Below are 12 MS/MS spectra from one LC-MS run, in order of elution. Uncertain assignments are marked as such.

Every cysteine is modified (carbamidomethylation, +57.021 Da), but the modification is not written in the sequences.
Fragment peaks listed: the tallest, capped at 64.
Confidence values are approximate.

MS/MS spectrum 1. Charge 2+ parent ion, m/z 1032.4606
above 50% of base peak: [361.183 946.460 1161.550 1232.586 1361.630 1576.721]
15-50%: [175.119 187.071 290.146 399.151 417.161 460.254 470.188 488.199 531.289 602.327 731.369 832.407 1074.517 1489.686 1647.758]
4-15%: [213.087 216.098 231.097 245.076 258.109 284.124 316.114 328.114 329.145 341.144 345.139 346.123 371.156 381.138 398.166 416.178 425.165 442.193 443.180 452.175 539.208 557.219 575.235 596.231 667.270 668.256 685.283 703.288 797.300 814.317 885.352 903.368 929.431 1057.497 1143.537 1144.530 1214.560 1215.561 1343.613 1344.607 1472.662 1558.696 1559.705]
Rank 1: ADETASQEASQNTEAAVADR (confidence 0.99)
Formula: C80H130N26O38; Calculated mass: 2062.9039 Da; Mass error: +1.3 ppm; Matched intensity: 91%; Bond coverage: 17 of 19; Species: Frankia alni; Neutral mass: 2062.907 Da
Peaks accounted for: y1 175.119; b2 187.071; int(ET-H2O) 213.087; int(SQ) 216.098; int(ET) 231.097; int(DE) 245.076; int(QE) 258.109; y2 290.146; b3 316.114; int(DET-H2O) 328.114; int(QEA) 329.145; int(SQE) 345.139; int(DET) 346.123; y3 361.183; b4-H2O 399.151; int(ASQE) 416.178; b4 417.161; y4 460.254; b5-H2O 470.188; b5 488.199; y5 531.289; b6-H2O 557.219; b6 575.235; y6 602.327; b7-H2O 685.283; b7 703.288; y7 731.369; b8-H2O 814.317; b9-H2O 885.352; b9 903.368; y9-NH3 929.431; y9 946.460; y10-NH3 1057.497; y10 1074.517; y11-H2O 1143.537; y11-NH3 1144.530; y11 1161.550; y12-NH3 1215.561; y12 1232.586; y13-H2O 1343.613; y13-NH3 1344.607; y13 1361.630; y14-NH3 1472.662; y14 1489.686; y15-NH3 1559.705; y15 1576.721; y16 1647.758

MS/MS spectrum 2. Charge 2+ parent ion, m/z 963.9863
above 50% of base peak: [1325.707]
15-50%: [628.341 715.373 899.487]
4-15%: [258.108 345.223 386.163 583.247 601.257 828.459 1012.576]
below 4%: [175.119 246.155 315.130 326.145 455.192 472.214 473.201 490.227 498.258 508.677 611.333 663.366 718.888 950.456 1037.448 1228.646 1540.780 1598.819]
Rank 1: AADAGSQPSELAISPADVAR with an M+1 precursor (confidence 0.98)
Formula: C80H132N24O31; Calculated mass: 1924.9490 Da; Matched intensity: 92%; Bond coverage: 13 of 19; Species: Frankia alni; Neutral mass: 1925.958 Da (M+1 peak)
Peaks accounted for: y1 175.119; y2 246.155; b3 258.108; int(ADAG) 315.130; y3 345.223; b5 386.163; b6-H2O 455.192; b6 473.201; int(PSELA) 498.258; b7-H2O 583.247; b7 601.257; y6 628.341; y13 2+ 663.366; y7 715.373; y8 828.459; y9 899.487; y10 1012.576; y12 1228.646; y13 1325.707; y15 1540.780

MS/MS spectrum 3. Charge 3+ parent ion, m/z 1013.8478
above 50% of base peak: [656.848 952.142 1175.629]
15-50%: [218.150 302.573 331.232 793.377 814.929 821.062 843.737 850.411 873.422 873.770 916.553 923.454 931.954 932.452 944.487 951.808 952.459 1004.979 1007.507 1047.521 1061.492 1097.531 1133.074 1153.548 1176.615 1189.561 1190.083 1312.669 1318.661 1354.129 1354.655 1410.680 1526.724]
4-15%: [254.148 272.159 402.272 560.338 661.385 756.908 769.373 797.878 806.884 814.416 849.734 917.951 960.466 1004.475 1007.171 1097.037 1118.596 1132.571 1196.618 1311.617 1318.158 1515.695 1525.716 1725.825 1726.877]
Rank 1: ALSMGADKAVHLTDDSLHGSDALATSAALAK with an M+2 precursor (confidence 0.99)
Formula: C128H213N37O46S; Calculated mass: 3036.5186 Da; Matched intensity: 72%; Bond coverage: 20 of 30; Species: Frankia alni; Neutral mass: 3038.522 Da (M+2 peak)
Peaks accounted for: y2 218.150; b3-H2O 254.148; b3 272.159; y3 331.232; y4 402.272; y6 560.338; y14 2+ 656.848; y7 661.385; y16 2+ 756.908; b16-H2O 2+ 797.878; b16 2+ 806.884; y17 2+ 814.416; y10 916.553; b18-NH3 2+ 923.454; b18 2+ 931.954; b18 2+ iso1 932.452; b10 944.487; y29 3+ 951.808; y29 3+ iso1 952.142; b19 2+ 960.466; precursor-H2O 3+ 1007.171; precursor-NH3 3+ 1007.507; y21 2+ 1047.521; b21 2+ 1061.492; b22 2+ 1097.037; b22 2+ iso1 1097.531; y12 1118.596; y23 2+ 1132.571; y23 2+ iso1 1133.074; b23 2+ 1153.548; y13 1175.629; b12-H2O 1176.615; y24 2+ 1196.618; y14 1312.669; y27 2+ 1318.158; b27 2+ 1318.661; b28 2+ 1354.129; b14 1410.680; b15 1525.716; b15 iso1 1526.724; b17 1725.825

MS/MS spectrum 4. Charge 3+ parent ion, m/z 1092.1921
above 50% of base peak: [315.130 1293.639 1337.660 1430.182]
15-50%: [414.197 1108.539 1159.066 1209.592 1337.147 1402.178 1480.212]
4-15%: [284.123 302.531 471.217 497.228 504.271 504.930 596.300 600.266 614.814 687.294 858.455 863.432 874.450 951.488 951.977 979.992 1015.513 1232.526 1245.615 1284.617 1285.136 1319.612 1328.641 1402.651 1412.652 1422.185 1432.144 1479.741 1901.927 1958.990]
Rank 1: DAQVGESPATTGEAGPGTVVEVRFPGEQETEK with an M+2 precursor (confidence 0.90)
Formula: C138H218N38O54; Calculated mass: 3271.5481 Da; Matched intensity: 76%; Bond coverage: 12 of 31; Species: Frankia alni; Neutral mass: 3273.554 Da (M+2 peak)
Peaks accounted for: int(PGE) 284.123; b3 315.130; b4 414.197; b5 471.217; b6 600.266; b7 687.294; y15 2+ 874.450; y17 2+ 951.488; y18 2+ 979.992; y19 2+ 1015.513; y21 2+ 1108.539; y22 2+ 1159.066; y23 2+ 1209.592; y25-H2O 2+ 1284.617; y25-NH3 2+ 1285.136; y25 2+ 1293.639; y26-NH3 2+ 1328.641; y26 2+ 1337.147; y26 2+ iso1 1337.660; y28 2+ 1430.182; y29 2+ 1479.741; y17 1901.927; y18 1958.990

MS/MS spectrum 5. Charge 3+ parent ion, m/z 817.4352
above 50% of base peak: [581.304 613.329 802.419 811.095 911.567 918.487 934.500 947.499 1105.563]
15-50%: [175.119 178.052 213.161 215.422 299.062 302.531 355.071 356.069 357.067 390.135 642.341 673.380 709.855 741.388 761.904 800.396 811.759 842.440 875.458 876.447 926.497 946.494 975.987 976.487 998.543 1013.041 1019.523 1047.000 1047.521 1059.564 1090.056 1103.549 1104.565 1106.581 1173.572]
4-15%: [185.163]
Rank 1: IRLDDLAESNRLTVVGDGVYSR with an M+2 precursor (confidence 0.90)
Formula: C104H174N32O36; Calculated mass: 2447.2769 Da; Matched intensity: 38%; Bond coverage: 6 of 21; Species: Frankia alni; Neutral mass: 2449.284 Da (M+2 peak)
Peaks accounted for: y1 175.119; y5 581.304; b5 613.329; b11 2+ 642.341; y14 2+ 761.904; precursor-NH3 3+ 811.095; y17 2+ 918.487; b8 926.497; b17 2+ 934.500; y20 2+ 1090.056

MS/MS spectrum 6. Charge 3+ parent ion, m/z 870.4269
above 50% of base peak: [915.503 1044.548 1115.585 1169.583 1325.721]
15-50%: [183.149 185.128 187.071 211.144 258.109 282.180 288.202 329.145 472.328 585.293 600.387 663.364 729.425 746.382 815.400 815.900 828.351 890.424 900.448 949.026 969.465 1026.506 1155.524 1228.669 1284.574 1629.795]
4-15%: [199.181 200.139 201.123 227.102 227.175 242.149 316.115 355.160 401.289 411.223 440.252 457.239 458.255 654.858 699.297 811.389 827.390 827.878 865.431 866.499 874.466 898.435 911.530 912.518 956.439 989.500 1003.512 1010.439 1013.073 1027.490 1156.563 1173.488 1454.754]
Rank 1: AADAKPEQSAGEEPLAEWEQALLR (confidence 0.90)
Formula: C113H177N31O40; Calculated mass: 2608.2769 Da; Mass error: -6.9 ppm; Matched intensity: 62%; Bond coverage: 17 of 23; Species: Frankia alni; Neutral mass: 2608.259 Da
Peaks accounted for: int(PL-CO) 183.149; int(LA) 185.128; int(AD) 187.071; int(LL-CO) 199.181; int(AK) 200.139; int(PL) 211.144; int(PE) 227.102; int(LL) 227.175; b3 258.109; int(PLA) 282.180; y2 288.202; int(GEE) 316.115; b4 329.145; int(PEQ) 355.160; y3 401.289; int(EPLA) 411.223; b5 457.239; y7 2+ 458.255; y4 472.328; y5 600.387; y11-NH3 2+ 654.858; y11 2+ 663.364; y6 729.425; b8 811.389; b9 898.435; y7 915.503; b10 969.465; y8 1044.548; y9 1115.585; b12 1155.524; y10 1228.669; b13 1284.574; y11 1325.721; y12 1454.754

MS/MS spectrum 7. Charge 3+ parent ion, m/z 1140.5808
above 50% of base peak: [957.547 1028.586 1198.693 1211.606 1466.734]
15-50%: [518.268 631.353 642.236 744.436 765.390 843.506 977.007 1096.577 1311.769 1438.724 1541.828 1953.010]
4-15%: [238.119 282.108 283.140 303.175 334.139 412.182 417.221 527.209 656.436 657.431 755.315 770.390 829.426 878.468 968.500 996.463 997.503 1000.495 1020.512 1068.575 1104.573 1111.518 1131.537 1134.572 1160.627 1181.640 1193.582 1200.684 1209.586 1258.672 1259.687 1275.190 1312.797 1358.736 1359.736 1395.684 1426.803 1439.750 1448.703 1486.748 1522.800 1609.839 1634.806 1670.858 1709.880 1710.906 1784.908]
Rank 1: GFELPREPAVDPSAPANEDDLGLANVILTNGAR with an M+1 precursor (confidence 0.99)
Formula: C148H236N42O51; Calculated mass: 3417.7165 Da; Matched intensity: 79%; Bond coverage: 22 of 32; Species: Frankia alni; Neutral mass: 3418.721 Da (M+1 peak)
Peaks accounted for: int(PAN) 283.140; y3 303.175; b3 334.139; int(PANE) 412.182; y4 417.221; y5 518.268; int(PANED) 527.209; y6 631.353; int(PANEDD) 642.236; y7 744.436; b7 829.426; y8 843.506; y9 957.547; y19-NH3 2+ 968.500; y19 2+ 977.007; b9 997.503; y10 1028.586; b10 1096.577; y22 2+ 1104.573; precursor-NH3 3+ 1134.572; b11-H2O 1193.582; y12 1198.693; b11 1211.606; y13 1311.769; b13 1395.684; y14 1426.803; a14 1438.724; b14-H2O 1448.703; b14 1466.734; y29 2+ 1486.748; y15 1541.828; b16 1634.806; y16 1670.858; y17 1784.908; y19 1953.010

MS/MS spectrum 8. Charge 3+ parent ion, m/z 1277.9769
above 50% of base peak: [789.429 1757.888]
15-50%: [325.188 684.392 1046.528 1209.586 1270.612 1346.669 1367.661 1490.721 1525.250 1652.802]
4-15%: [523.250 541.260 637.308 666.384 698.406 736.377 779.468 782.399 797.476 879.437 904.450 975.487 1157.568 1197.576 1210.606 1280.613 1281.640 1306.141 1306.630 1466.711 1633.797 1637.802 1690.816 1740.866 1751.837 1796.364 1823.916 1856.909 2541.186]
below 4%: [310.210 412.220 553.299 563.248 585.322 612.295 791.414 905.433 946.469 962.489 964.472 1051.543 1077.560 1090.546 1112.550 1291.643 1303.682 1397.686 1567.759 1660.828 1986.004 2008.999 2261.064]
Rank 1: VAAPLNSEPVELAPEPAHADAVWVSAYAADPFAIDAR with an M+1 precursor (confidence 0.75); or VAAPLN[Deamidated]SEPVELAPEPAHADAVWVSAYAADPFAIDAR (confidence 0.10)
Species: Frankia alni; Neutral mass: 3830.909 Da (M+1 peak)
Peaks accounted for under the best match: int(PLN) 325.188; int(PLNS) 412.220; int(PLNSE) 541.260; b8 782.399; y7 789.429; y8 904.450; y9 975.487; y10 1046.528; b11-NH3 1090.546; y22 2+ 1157.568; y11 1209.586; y24 2+ 1270.612; y12 1280.613; y25 2+ 1306.141; y13 1367.661; y14 1466.711; y29 2+ 1525.250; y15 1652.802; b20 2008.999

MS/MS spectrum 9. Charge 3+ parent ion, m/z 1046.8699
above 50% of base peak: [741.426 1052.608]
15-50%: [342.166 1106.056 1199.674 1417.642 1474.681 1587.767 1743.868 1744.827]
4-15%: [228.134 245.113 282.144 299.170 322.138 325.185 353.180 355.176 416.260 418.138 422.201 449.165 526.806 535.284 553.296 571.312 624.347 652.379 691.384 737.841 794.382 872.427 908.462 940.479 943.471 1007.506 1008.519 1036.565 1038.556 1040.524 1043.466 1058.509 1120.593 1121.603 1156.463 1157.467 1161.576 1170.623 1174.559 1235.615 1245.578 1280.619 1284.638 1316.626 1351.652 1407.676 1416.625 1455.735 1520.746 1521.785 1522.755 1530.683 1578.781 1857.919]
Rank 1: QVAASLVEQPWALGVIGPFDDHDFGAAVAR with an M+2 precursor (confidence 0.45); or QVAASLVEQ[Deamidated]PWALGVIGPFDDHDFGAAVAR with an M+1 precursor (confidence 0.45)
Species: Frankia alni; Neutral mass: 3137.588 Da (M+2 peak)
Peaks accounted for under the best match: b2 228.134; b3-NH3 282.144; b3 299.170; b4-NH3 353.180; int(PWA) 355.176; y4 416.260; b6-NH3 553.296; int(PWALGV) 624.347; b7-NH3 652.379; y7 691.384; y14 2+ 737.841; y15 2+ 794.382; y17 2+ 872.427; y9 943.471; precursor-NH3 3+ 1040.524; y10 1058.509; y21 2+ 1106.056; y22-NH3 2+ 1161.576; b25-H2O 2+ 1316.626; y13 1417.642; y14 1474.681; y15 1587.767; y17 1743.868

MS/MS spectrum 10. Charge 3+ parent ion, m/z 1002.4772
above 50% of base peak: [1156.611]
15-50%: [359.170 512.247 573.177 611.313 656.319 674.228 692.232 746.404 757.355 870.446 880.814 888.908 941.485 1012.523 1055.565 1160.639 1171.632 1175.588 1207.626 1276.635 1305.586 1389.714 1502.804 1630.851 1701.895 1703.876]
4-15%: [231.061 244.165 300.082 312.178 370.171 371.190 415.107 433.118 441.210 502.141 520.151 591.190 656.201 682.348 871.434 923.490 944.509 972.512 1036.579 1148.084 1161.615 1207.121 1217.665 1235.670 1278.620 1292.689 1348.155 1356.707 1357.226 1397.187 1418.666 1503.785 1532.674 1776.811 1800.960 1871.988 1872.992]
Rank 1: DDSDSATPSGQAAVAGALLTYAALTGSAEHR with an M+2 precursor (confidence 0.95)
Formula: C125H199N37O49; Calculated mass: 3002.4217 Da; Matched intensity: 64%; Bond coverage: 20 of 30; Species: Frankia alni; Neutral mass: 3004.410 Da (M+2 peak)
Peaks accounted for: b2 231.061; b3-H2O 300.082; y2 312.178; y7-H2O 2+ 370.171; b4-H2O 415.107; b4 433.118; int(PSGQA) 441.210; b5-H2O 502.141; y4 512.247; b5 520.151; b6-H2O 573.177; b6 591.190; y6 656.319; b7-H2O 674.228; b7 692.232; y7 757.355; y8 870.446; y9 941.485; y10 1012.523; y22-H2O 2+ 1055.565; y24-NH3 2+ 1148.084; y24 2+ 1156.611; y11 1175.588; y25 2+ 1207.121; y25 2+ iso1 1207.626; y12 1276.635; y13 1389.714; y14 1502.804; y16 1630.851; y17 1701.895; y18 1800.960; y19 1871.988; y19 iso1 1872.992

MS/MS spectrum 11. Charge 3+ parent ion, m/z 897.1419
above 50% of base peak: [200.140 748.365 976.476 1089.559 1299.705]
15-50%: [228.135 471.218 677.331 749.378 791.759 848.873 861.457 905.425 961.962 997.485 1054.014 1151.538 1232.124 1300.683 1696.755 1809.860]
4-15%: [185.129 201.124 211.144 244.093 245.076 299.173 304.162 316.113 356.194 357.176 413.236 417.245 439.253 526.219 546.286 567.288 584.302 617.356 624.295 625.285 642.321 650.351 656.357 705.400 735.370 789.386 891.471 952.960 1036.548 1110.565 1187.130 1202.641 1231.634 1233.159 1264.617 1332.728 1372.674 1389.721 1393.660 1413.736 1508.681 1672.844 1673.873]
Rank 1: QVADEVFKVTGTNPLLDLAMELER with an M+1 precursor (confidence 0.98)
Formula: C118H194N30O39S; Calculated mass: 2687.3840 Da; Matched intensity: 57%; Bond coverage: 16 of 23; Species: Frankia alni; Neutral mass: 2688.404 Da (M+1 peak)
Peaks accounted for: int(LA) 185.129; a2 200.140; int(VT) 201.124; int(PL) 211.144; b2 228.135; int(DE) 245.076; b3 299.173; y2 304.162; int(ADE) 316.113; y3 417.245; int(PLLD) 439.253; b5-NH3 526.219; y4 546.286; b6-H2O 624.295; b6-NH3 625.285; b6 642.321; y11 2+ 650.351; y5 677.331; b14-NH3 2+ 735.370; y6 748.365; y13-NH3 2+ 749.378; b7 789.386; y7 861.457; y8 976.476; y9 1089.559; y10 1202.641; y11 1299.705; b13-NH3 1372.674; b13 1389.721; y12 1413.736; y15 1672.844

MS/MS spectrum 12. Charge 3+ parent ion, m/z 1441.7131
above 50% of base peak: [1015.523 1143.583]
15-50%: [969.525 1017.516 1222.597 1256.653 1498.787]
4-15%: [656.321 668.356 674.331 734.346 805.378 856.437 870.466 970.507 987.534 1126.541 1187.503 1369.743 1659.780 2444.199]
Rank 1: TTDVTGVVTLPEGTEMVMPGDNTEM[Oxidation]TVELIQPIAMEEGLR with an M+3 precursor (confidence 0.15); or TTDVTGVVTLPEGTEMVM[Oxidation]PGDNTEMTVELIQPIAMEEGLR with an M+3 precursor (confidence 0.10); or TTDVTGVVTLPEGTEM[Oxidation]VMPGDN[Deamidated]TEMTVELIQPIAMEEGLR with an M+2 precursor (confidence 0.10); or TTDVTGVVTLPEGTEM[Oxidation]VMPGDNTEMTVELIQPIAMEEGLR with an M+3 precursor (confidence 0.10)
Neutral mass: 4322.117 Da (M+3 peak)
Peaks accounted for under the best match: b7-H2O 656.321; b7 674.331; y6 734.346; y7 805.378; b9-H2O 856.437; b10-H2O 969.525; b10 987.534; y9 1015.523; y10-NH3 1126.541; y10 1143.583; y11 1256.653; y12 1369.743; y13 1498.787

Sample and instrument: The sample was taken from Frankia alni. Sample conditions: strain: ACN14a. The peptides come from proteins digested with trypsin. The instrument used was Q Exactive HF.